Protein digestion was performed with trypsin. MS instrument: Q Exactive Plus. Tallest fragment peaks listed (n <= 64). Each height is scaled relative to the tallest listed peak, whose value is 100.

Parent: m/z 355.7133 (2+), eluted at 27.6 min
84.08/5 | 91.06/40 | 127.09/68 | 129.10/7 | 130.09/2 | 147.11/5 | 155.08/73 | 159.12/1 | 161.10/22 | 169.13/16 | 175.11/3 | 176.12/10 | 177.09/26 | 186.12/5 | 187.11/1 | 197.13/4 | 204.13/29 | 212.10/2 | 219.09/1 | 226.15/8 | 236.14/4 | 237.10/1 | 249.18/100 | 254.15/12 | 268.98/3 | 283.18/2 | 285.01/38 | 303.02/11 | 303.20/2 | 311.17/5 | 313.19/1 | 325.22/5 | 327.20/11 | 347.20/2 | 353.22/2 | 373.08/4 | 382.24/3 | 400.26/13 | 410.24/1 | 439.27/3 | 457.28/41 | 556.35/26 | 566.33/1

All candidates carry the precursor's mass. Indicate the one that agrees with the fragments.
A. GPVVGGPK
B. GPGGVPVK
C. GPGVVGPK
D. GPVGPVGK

(D)
The number of matched b and y ions is 8 for A, 5 for B, 8 for C and 10 for D.

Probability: 99%
Assignments: immonium K-NH3 at 84.08 | a2+ at 127.09 | y1-H2O+ at 129.10 | y1-NH3+ at 130.09 | y1+ at 147.11 | b2+ at 155.08 | internal PV-CO at 169.13 | y2-H2O+ at 186.12 | y2-NH3+ at 187.11 | internal PV at 197.13 | y2+ at 204.13 | a3+ at 226.15 | b3-H2O+ at 236.14 | b3+ at 254.15 | a4+ at 283.18 | y3+ at 303.20 | b4+ at 311.17 | y7++ at 327.20 | parent-NH3++ at 347.20 | internal VGPV at 353.22 | y4-H2O+ at 382.24 | y4+ at 400.26 | y5+ at 457.28 | y6+ at 556.35